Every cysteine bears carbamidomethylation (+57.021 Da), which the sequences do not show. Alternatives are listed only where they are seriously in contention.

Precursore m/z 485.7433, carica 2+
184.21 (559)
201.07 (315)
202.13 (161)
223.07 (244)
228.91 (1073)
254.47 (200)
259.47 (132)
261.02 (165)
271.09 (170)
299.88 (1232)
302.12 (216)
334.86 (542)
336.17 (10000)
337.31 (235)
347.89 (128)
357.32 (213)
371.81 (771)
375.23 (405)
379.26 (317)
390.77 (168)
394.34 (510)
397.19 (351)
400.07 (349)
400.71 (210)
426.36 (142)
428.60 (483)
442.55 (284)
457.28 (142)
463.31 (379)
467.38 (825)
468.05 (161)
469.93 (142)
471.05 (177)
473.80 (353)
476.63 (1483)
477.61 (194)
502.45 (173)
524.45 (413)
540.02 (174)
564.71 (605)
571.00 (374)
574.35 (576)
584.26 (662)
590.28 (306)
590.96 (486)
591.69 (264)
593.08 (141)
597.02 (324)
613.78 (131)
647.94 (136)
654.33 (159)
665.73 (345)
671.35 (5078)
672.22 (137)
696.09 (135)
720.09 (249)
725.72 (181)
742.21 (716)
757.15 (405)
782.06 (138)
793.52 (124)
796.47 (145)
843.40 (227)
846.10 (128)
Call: DLAPPACAR [firm]
PTMs: only the fixed ones
Molecular formula: C40H67N13O13S
Share of listed intensity explained: 59%
Backbone bonds with an ion: 3 of 8
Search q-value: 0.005
From protein: 33-kDa secretory protein (Os08g0136700, Q6YYB1)
Position in protein: 208-216
Precursor neutral mass: 969.472 Da
Stretches of unproven order: D1-L2, P5-R9
Ion assignments:
  201.07 a2
  228.91 b2
  299.88 b3
  336.17 y6^2
  379.26 b4-H2O
  397.19 b4
  476.63 prec-H2O^2
  574.35 y5
  671.35 y6
  672.22 y6 iso1
  742.21 y7

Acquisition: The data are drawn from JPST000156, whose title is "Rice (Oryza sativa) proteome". Source organism: Oryza sativa. Recorded for this sample: material: undifferentiated cultured cells; extract: tryptic digest; fraction: SCX flow-through. Protein digestion was performed with trypsin. Instrument and fragmentation method: LTQ Orbitrap, CID. The fragment scans are low resolution (about ±0.5 m/z).